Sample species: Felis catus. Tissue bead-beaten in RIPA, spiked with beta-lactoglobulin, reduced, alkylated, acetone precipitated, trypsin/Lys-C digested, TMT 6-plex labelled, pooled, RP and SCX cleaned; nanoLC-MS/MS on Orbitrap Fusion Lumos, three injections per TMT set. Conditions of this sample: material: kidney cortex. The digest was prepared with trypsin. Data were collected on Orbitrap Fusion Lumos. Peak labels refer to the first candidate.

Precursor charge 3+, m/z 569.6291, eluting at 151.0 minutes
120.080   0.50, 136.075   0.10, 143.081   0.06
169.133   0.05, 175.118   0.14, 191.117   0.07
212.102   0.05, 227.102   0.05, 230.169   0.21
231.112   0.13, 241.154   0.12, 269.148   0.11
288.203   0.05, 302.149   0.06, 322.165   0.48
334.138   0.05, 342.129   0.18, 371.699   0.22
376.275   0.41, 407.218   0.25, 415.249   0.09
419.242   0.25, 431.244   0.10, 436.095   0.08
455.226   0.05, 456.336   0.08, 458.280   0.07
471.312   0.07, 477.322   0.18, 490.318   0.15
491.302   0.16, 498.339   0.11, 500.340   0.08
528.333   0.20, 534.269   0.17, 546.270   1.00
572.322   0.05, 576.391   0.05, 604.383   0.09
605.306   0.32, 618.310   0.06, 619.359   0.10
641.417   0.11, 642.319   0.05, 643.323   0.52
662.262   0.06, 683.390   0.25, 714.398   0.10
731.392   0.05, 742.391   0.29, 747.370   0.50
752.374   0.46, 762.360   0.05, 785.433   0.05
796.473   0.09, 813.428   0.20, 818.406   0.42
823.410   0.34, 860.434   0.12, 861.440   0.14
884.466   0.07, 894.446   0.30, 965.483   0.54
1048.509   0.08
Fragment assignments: 175.118 (y1 +R); 288.203 (y2 +L); 419.242 (y3 +M); 534.269 (y4 +D); 605.306 (y5 +A); 752.374 (y6 +F); 823.410 (y7 +A); 894.446 (y8 +A); 965.483 (y9 +A); 431.244 (b2 +[TMT6plex]-SN); 546.270 (b3 +D); 643.323 (b4 +P); 742.391 (b5 +V); 813.428 (b6 +A); 884.466 (b7 +A); 714.398 (a5); 785.433 (a6); 143.081 (AA internal); 334.138 (FAD internal); 120.080 (imm(F)); 230.169 (intact tag)
ID: [TMT6plex]-SNDPVAAAFADMLR (confidence 0.99)
PTMs: a TMT 6/10/11-plex tag on the N-terminus | Mass error: -0.3 ppm | Intensity explained: 49% | Observed mass: 1705.865 Da